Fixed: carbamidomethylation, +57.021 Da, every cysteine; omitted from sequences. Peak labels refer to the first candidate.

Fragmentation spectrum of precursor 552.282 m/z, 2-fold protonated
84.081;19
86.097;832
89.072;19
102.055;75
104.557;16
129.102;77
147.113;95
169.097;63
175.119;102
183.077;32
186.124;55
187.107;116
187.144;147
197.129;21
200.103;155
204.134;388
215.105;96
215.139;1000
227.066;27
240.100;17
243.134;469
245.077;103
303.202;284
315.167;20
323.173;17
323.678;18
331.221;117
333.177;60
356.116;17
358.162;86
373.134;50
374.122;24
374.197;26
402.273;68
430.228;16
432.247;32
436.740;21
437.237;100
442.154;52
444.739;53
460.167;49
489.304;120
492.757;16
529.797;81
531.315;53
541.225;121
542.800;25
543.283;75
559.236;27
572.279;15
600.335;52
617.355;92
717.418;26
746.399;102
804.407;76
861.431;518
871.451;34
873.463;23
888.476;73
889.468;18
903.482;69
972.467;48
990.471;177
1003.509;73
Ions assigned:
147.113	y1
204.134	y2
303.202	y3
402.273	y4
489.304	y5
617.355	y6
746.399	y7
861.431	y8
990.471	y9
243.134	b2
358.162	b3
129.102	y1-18
186.124	y2-18
187.107	y2-17
600.335	y6-17
972.467	y9-18
215.139	a2
227.066	ED-18 internal
245.077	ED internal
315.167	QSV internal
373.134	DEQ internal
374.122	EDE internal
460.167	DEQS internal
84.081	K-17 immonium
86.097	L/I immonium
102.055	E immonium
Shortlist:
* LEDEQSVVGK | 99%
Modified residues: none
Chemical formula: C46H78N12O19
Bonds covered: 9 of 9
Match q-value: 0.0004
From protein: Myosin heavy chain, muscle (PSYICH_LOCUS1747, A0A9P0CBR1)
Residues: 1091-1100
Species: Psylliodes chrysocephalus

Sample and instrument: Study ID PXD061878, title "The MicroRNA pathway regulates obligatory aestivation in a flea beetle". In terms of species, the sample is from Psylliodes chrysocephalus. The sample: material: whole body, adult females (pool of 4). Peptides were generated by digestion with trypsin. Fragmentation by HCD; spectra measured on Q Exactive.